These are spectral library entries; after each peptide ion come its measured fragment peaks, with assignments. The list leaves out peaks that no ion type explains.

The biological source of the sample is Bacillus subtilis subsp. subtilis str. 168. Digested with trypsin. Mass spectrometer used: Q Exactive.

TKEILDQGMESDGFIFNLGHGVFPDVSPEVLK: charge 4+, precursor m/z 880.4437
pic 101.071 / 26 [imm Q]
pic 102.055 / 67 [imm E]
pic 104.053 / 102 [imm M]
pic 110.072 / 50 [imm H]
pic 120.081 / 583 [imm F]
pic 129.102 / 278 [y1-H2O]
pic 130.087 / 51 [y1-NH3]
pic 147.113 / 124 [y1]
pic 161.074 / 50 [int. GM-CO]
pic 185.092 / 49 [int. SP]
pic 189.069 / 57 [int. GM]
pic 195.088 / 43 [int. GH]
pic 212.140 / 26 [b2-H2O]
pic 213.087 / 143 [int. PD]
pic 215.140 / 37 [int. EI-CO]
pic 227.103 / 89 [int. PE]
pic 229.118 / 35 [int. LD]
pic 230.149 / 121 [b2]
pic 233.165 / 48 [int. FI-CO]
pic 243.134 / 27 [int. EI]
pic 244.092 / 61 [int. DQ]
pic 260.197 / 147 [y2]
pic 261.091 / 42 [int. ME]
pic 261.159 / 38 [int. FI]
pic 262.119 / 37 [int. FN]
pic 301.114 / 68 [int. DQG]
pic 312.156 / 37 [int. PDV]
pic 314.135 / 40 [int. SPE]
pic 320.126 / 31 [int. DGF]
pic 326.170 / 96 [int. PEV]
pic 359.193 / 88 [b3]
pic 359.265 / 77 [y3]
pic 375.201 / 35 [int. IFN]
pic 407.155 / 27 [int. SDGF]
pic 413.200 / 69 [int. VSPE]
pic 439.254 / 40 [int. PEVL]
pic 472.277 / 137 [b4]
pic 557.367 / 28 [a5]
pic 585.361 / 413 [b5]
pic 672.394 / 205 [y6]
pic 700.388 / 100 [b6]
pic 712.385 / 38 [y13++]
pic 771.463 / 153 [y7]
pic 776.354 / 28 [b14++]
pic 810.439 / 26 [b7-H2O]
pic 828.449 / 27 [b7]
pic 885.472 / 102 [b8]
pic 886.483 / 194 [y8]
pic 983.541 / 999 [y9]
pic 1016.510 / 67 [b9]
pic 1130.610 / 302 [y10]
pic 1145.546 / 125 [b10]
pic 1187.610 / 58 [y22++]
pic 1243.603 / 31 [y23-NH3++]
pic 1286.702 / 211 [y12]
pic 1347.605 / 43 [b12]
pic 1404.629 / 71 [b13]
pic 1480.780 / 80 [y14]
pic 1551.688 / 68 [b14]
pic 1707.906 / 108 [y16]
pic 1854.974 / 517 [y17]
pic 2115.109 / 80 [y19]
pic 2172.140 / 227 [y20]
pic 2287.153 / 78 [y21]
pic 2503.255 / 82 [y23]
Conf.: 0.99

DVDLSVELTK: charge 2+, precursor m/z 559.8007
pic 129.102 / 35 [y1-H2O]
pic 130.086 / 18 [y1-NH3]
pic 147.113 / 29 [y1]
pic 187.108 / 999 [a2]
pic 187.144 / 43 [int. LT-CO]
pic 201.124 / 66 [int. LS]
pic 215.103 / 196 [b2]
pic 215.139 / 17 [int. LT]
pic 229.119 / 43 [int. DL]
pic 248.161 / 73 [y2]
pic 298.140 / 26 [int. DLS-H2O]
pic 316.152 / 52 [int. DLS]
pic 330.130 / 173 [b3]
pic 361.245 / 70 [y3]
pic 415.218 / 13 [int. VDLS]
pic 429.235 / 20 [int. LSVE]
pic 490.285 / 40 [y4]
pic 589.354 / 32 [y5]
pic 676.389 / 145 [y6]
pic 789.475 / 36 [y7]
pic 904.501 / 225 [y8]
Conf.: 0.99

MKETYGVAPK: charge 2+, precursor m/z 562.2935
pic 101.108 / 13 [imm K]
pic 104.053 / 95 [imm M]
pic 129.102 / 999 [y1-H2O]
pic 130.086 / 24 [y1-NH3]
pic 136.076 / 14 [imm Y]
pic 147.113 / 76 [y1]
pic 226.155 / 76 [y2-H2O]
pic 243.116 / 32 [b2-NH3]
pic 244.166 / 356 [y2]
pic 260.143 / 77 [b2]
pic 315.202 / 139 [y3]
pic 389.185 / 60 [b3]
pic 451.181 / 14 [int. ETYG]
pic 471.293 / 35 [y5]
pic 634.354 / 39 [y6]
pic 735.401 / 112 [y7]
pic 846.431 / 21 [y8-H2O]
pic 864.449 / 282 [y8]
pic 992.540 / 105 [y9]
Conf.: 0.99

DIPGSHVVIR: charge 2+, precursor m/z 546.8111
pic 110.072 / 57 [imm H]
pic 155.082 / 25 [int. PG]
pic 175.119 / 85 [y1]
pic 201.124 / 486 [a2]
pic 229.118 / 25 [b2]
pic 288.202 / 20 [y2]
pic 312.205 / 72 [y5++]
pic 379.173 / 21 [int. PGSH]
pic 387.270 / 26 [y3]
pic 423.749 / 45 [y8-H2O++]
pic 486.338 / 75 [y4]
pic 767.449 / 107 [y7]
pic 864.504 / 999 [y8]
Conf.: 0.99

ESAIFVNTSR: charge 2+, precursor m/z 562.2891
pic 102.056 / 94 [a1]
pic 120.081 / 307 [imm F]
pic 158.092 / 114 [y1-NH3]
pic 175.119 / 630 [y1]
pic 189.087 / 70 [a2]
pic 199.072 / 172 [b2-H2O]
pic 217.081 / 52 [b2]
pic 270.109 / 302 [b3-H2O]
pic 288.121 / 174 [b3]
pic 315.165 / 30 [int. VNT]
pic 383.193 / 124 [b4-H2O]
pic 460.219 / 30 [y4-NH3]
pic 477.240 / 197 [y4]
pic 530.256 / 41 [b5-H2O]
pic 558.291 / 36 [y5-H2O]
pic 576.310 / 374 [y5]
pic 723.380 / 999 [y6]
pic 836.457 / 125 [y7]
pic 907.499 / 89 [y8]
Conf.: 0.99